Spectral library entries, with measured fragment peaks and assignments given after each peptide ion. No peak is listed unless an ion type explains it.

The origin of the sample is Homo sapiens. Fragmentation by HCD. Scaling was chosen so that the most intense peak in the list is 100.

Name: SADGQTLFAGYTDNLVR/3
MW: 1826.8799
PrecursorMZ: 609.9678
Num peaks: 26
120.081 100 F immonium
131.082 36 a2
136.076 74 Y immonium
159.076 26 b2
175.119 33 y1
187.144 11 int TL-CO
191.118 19 int FA-CO
215.139 8 int TL
219.113 14 int FA
230.077 6 int DN
274.103 8 b3
274.188 16 y2
387.271 9 y3
460.237 7 y8-H2O++
484.287 7 y4-NH3
501.315 57 y4
542.218 13 b6-H2O
616.341 42 y5
655.307 14 b7-H2O
717.390 61 y6
880.462 13 y7
919.463 11 y8-H2O
937.476 44 y8
990.504 7 y9-H2O
1008.514 17 y9
1155.584 8 y10
Confidence in the match: 0.99

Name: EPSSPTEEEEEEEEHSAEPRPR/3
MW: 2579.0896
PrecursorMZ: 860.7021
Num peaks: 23
199.109 6 a2
209.093 16 b2-H2O
263.167 6 y4++
383.157 4 b4-H2O
406.722 5 y7++
475.254 4 y8++
525.324 18 y4
604.298 6 y10++
733.332 5 y12++
797.856 12 y13++
817.695 6 y21+++
854.703 8 prec-H2O+++
862.383 13 y14++
862.882 15 y14++ 13C
917.895 6 y15-H2O++
926.903 23 y15++
991.413 30 y16++
1032.951 5 y17-H2O++
1041.940 28 y17++
1081.470 21 y18-H2O++
1090.477 100 y18++
1133.975 14 y19++
1177.508 17 y20++
Confidence in the match: 0.99

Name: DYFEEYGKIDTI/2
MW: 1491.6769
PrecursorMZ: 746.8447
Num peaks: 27
120.081 45 F immonium
132.102 7 y1
136.076 26 Y immonium
186.124 13 int GK
189.087 6 int DT-CO
215.139 6 y2-H2O
217.082 8 int DT
233.149 15 y2
249.123 19 int FE-CO
251.102 100 a2
259.092 4 int EE
277.118 28 int FE
279.097 41 b2
330.166 8 y3-H2O
349.186 8 int YGK
406.161 14 int FEE
414.235 5 int GKID
426.167 9 b3
462.270 7 int YGKI
589.355 4 y5
628.366 6 y6-H2O
646.377 14 y6
684.247 4 b5
791.432 5 y7-H2O
809.438 12 y7
920.478 9 y8-H2O
1049.504 6 y9-H2O
Confidence in the match: 0.99